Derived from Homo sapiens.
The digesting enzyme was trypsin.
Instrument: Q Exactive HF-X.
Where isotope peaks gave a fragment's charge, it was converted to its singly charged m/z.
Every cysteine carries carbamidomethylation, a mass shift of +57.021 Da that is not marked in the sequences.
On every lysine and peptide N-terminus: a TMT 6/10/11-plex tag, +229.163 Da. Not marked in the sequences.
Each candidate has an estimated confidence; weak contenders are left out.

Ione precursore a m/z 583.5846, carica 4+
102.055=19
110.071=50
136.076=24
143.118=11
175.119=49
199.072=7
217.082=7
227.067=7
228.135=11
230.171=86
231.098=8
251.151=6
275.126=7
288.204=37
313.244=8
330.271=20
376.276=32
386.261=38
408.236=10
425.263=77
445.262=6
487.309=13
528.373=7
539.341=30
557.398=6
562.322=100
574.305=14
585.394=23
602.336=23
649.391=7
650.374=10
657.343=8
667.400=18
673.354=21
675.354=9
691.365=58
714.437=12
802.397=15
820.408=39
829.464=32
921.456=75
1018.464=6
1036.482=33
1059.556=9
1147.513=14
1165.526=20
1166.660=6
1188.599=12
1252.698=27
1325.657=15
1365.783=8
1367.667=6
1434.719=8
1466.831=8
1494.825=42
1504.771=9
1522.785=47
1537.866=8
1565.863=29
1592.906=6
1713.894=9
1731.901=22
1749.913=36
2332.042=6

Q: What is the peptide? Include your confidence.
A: TNETYGKLEAVQYK
Probability correct: 0.99
Other candidates: none found

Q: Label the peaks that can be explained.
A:
376.276  y1 +K
539.341  y2 +Y
667.400  y3 +Q
445.262  b2 +TN
574.305  b3 +E
675.354  b4 +T
1252.698  b7 +YGK
1365.783  b8 +L
1494.825  b9 +E
1565.863  b10 +A
649.391  y3-H2O
650.374  y3-NH3
657.343  b4-H2O
820.408  b5-H2O
1466.831  a9
1537.866  a10
528.373  int GKL
102.055  Imm-E
136.076  Imm-Y
230.171  whole tag

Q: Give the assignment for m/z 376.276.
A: m/z 376.276: y1, the last residue (K), charge 1+.

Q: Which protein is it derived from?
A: Cystatin-A (CSTA, P01040), residues 31 to 44.